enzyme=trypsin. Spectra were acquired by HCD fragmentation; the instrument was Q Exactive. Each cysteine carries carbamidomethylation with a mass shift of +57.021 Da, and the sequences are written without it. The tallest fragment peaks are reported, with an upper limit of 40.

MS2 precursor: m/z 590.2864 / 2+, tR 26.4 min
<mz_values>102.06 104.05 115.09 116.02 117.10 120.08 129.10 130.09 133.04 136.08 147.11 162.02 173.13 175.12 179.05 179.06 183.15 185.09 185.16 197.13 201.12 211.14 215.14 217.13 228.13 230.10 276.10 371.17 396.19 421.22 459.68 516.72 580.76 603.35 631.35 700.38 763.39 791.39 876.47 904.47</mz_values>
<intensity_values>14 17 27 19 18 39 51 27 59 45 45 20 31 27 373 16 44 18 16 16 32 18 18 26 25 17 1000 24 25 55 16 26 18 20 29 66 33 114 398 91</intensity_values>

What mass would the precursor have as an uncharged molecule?
A neutral mass of 1178.558 Da follows from (m/z − 1.00728) × 2.

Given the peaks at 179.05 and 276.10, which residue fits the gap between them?
Delta = 97.05; match: proline (P) (residue mass 97.05).

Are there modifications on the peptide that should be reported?
No.

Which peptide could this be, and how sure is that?
- YTRPICIPC 98%

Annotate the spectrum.
179.05 (y1) | 276.10 (y2) | 421.22 (b3) | 631.35 (b5) | 791.39 (b6) | 396.19 (b6 2+) | 904.47 (b7) | 371.17 (y3-H2O) | 763.39 (a6) | 876.47 (a7) | 183.15 (int. PI-CO) | 211.14 (int. PI) | 133.04 (immonium C(cam)) | 136.08 (immonium Y)

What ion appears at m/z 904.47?
m/z: 904.47 | Ion: b7 | Description: the first 7 residues (YTRPICI), charge 1+